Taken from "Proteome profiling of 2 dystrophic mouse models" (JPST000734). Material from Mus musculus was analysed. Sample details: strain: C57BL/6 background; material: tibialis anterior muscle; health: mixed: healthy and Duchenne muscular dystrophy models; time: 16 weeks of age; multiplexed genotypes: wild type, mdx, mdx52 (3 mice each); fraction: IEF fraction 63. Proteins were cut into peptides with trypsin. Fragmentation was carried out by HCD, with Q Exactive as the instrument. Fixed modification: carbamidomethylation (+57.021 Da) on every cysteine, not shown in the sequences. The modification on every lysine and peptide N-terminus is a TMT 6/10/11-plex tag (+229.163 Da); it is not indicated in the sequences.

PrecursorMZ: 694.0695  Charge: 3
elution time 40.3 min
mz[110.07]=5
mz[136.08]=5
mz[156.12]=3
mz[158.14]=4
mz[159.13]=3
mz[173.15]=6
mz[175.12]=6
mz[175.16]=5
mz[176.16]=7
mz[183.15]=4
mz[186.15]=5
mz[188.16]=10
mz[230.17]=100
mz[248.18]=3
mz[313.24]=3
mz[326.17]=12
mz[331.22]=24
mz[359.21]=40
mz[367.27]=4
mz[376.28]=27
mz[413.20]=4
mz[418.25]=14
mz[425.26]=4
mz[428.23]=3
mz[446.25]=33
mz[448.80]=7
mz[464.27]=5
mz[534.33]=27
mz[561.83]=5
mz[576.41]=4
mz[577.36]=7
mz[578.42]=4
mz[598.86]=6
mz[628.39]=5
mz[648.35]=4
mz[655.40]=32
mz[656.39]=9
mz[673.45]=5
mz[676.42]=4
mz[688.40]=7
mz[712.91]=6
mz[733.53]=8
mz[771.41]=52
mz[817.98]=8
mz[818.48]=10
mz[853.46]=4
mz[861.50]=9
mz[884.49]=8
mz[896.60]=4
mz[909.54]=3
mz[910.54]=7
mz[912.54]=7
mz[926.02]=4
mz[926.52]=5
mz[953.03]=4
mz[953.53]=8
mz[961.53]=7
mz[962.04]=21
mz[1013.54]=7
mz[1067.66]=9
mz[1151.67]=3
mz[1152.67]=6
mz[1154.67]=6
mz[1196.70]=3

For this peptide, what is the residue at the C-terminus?
K (lysine).

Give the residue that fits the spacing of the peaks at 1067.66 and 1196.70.
The peaks are 129.04 apart, matching glutamate (E) with residue mass 129.04.

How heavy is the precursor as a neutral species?
2079.187 Da, found by subtracting 1.00728 from the m/z and multiplying the difference by 3.

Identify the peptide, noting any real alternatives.
ESPLDLEGNYKK (99%)

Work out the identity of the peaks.
230.17	tag ion
771.41	b5
359.21	b1
446.25	b2
655.40	y7 2+
534.33	y5 2+
376.28	y1
331.22	a1
418.25	a2
326.17	int PLD
818.48	y10 2+ 13C
861.50	y11 2+
1067.66	y5
817.98	y10 2+
733.53	y2
884.49	b6
448.80	y3 2+
1013.54	b7
688.40	precursor-NH3 3+
598.86	y6 2+
712.91	y8 2+
136.08	immonium Y
413.20	int SPLD
896.60	y3
367.27	y2 2+
1196.70	y6
428.23	b2-H2O

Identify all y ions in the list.
y1, y2, y3, y5, y6, y7, y8, y10 and y11.

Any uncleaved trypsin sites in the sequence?
Yes, 1; the enzyme did not cut after K11.

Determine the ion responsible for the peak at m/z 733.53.
m/z 733.53 corresponds to y2, i.e. the last 2 residues (KK), charge 1+.

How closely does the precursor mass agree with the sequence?
+2.2 ppm, based on a calculated m/z of 694.0680.